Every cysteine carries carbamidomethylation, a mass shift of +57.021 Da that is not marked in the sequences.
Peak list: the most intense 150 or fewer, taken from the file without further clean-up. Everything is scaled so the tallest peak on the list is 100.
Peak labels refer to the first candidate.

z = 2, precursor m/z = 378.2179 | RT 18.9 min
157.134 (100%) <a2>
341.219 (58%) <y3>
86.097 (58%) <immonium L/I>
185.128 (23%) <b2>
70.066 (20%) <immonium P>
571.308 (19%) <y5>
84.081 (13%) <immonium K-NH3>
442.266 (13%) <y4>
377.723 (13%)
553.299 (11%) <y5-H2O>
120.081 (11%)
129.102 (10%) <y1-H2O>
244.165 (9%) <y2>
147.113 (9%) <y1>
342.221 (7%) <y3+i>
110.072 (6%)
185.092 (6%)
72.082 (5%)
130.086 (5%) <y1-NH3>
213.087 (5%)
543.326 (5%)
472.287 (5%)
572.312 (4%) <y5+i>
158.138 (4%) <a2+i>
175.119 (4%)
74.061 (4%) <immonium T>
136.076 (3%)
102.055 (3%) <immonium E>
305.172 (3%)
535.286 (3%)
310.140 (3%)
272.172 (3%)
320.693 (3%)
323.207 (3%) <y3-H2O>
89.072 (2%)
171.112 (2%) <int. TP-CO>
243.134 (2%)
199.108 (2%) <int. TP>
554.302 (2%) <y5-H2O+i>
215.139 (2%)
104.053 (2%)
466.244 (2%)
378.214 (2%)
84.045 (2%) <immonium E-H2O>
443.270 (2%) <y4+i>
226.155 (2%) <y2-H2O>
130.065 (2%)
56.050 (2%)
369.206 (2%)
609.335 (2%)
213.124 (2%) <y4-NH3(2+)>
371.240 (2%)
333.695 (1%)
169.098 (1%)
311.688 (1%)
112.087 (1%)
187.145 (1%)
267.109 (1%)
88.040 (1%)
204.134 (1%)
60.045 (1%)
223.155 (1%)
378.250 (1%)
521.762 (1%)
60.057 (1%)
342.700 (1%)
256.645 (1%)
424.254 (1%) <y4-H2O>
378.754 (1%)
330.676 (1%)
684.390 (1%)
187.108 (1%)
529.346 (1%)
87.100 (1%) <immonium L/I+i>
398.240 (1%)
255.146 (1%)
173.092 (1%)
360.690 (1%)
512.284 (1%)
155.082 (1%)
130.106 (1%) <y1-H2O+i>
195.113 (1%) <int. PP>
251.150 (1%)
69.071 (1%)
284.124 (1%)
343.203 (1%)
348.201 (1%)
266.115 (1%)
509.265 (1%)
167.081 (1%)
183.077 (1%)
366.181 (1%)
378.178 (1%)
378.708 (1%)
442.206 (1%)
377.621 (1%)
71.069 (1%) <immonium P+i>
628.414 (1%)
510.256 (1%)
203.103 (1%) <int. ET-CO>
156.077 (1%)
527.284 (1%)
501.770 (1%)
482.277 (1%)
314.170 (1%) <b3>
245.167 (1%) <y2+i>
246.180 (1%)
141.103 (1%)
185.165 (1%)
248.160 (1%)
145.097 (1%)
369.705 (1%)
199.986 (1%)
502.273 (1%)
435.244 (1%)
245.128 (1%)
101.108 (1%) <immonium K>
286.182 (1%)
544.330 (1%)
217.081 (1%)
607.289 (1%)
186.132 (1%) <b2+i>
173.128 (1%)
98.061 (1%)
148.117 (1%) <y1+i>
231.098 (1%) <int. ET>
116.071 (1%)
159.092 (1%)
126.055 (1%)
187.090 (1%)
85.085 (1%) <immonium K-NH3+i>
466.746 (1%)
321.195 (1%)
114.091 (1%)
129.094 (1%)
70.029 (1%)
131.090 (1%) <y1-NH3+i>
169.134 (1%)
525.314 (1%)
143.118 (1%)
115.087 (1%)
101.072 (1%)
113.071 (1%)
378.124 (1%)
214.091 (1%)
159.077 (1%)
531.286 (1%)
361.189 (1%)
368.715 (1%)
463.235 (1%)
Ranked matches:
1) IAETPPK [very strong, 98%]
Mods: none | Calculated mass: 754.4225 Da | Mass error: -1.7 ppm | Matched intensity: 71% | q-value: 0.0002
Further peaks fit a co-eluting peptide: DPATVPR/2 at m/z 378.21, with y1 175.119, b2 213.087, y2 272.172, b3 284.124, y3 371.240, y4 472.287, y5 543.326

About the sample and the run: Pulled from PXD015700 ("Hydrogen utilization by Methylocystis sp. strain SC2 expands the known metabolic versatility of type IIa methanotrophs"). Taxon: Methylocystis hydrogenophila. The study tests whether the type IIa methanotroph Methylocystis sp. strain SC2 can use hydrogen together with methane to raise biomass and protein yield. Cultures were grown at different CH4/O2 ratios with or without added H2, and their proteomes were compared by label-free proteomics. Recorded for this sample: strain: SC2; material: cells. For digestion, trypsin was used. Acquired on Q Exactive.